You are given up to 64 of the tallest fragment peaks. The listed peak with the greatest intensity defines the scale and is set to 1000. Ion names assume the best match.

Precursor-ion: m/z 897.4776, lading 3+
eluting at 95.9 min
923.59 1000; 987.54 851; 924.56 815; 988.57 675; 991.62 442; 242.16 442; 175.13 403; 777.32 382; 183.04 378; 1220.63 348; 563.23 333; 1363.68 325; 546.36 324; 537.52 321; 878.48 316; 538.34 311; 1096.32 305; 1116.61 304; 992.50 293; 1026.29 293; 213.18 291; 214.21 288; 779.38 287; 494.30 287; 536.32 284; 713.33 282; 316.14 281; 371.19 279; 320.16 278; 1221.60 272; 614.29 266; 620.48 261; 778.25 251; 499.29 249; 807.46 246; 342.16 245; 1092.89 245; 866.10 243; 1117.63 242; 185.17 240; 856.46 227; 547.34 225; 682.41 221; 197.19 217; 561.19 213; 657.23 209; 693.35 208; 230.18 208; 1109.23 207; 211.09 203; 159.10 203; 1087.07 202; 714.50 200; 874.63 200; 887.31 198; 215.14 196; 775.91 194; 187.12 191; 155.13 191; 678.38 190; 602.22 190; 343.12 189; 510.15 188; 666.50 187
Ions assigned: 987.54 y8; 988.57 y8 isotope; 991.62 b10; 175.13 y1; 777.32 y6; 1220.63 b12; 563.23 y4; 878.48 b9; 1116.61 y9; 992.50 b10 isotope; 494.30 y8^2+; 1221.60 b12 isotope; 807.46 b8; 1117.63 y9 isotope; 678.38 y5
Best match: STEPAHALALTQLQLEPIVDLQM[+15.9949]R [0.90]
Modifications: oxidation on M23; Elemental formula: C117H196N32O38S; Theoretical neutral mass: 2689.4109 Da; Precursor error: +0.0 ppm; Protein: Nicotinate-nucleotide--dimethylbenzimidazole phosphoribosyltransferase (cobT, A0R064); Residues: 293-316

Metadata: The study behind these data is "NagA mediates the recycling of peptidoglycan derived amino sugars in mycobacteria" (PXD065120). The sample material stems from Mycolicibacterium smegmatis. Sample conditions: material: whole cells; medium: Middlebrook 7H9; time: mid-exponential phase (OD600 0.8); genotype: nagA deletion mutant. Protein cleavage by trypsin. Run on Orbitrap Fusion. Fragment m/z values are accurate only to about 0.5.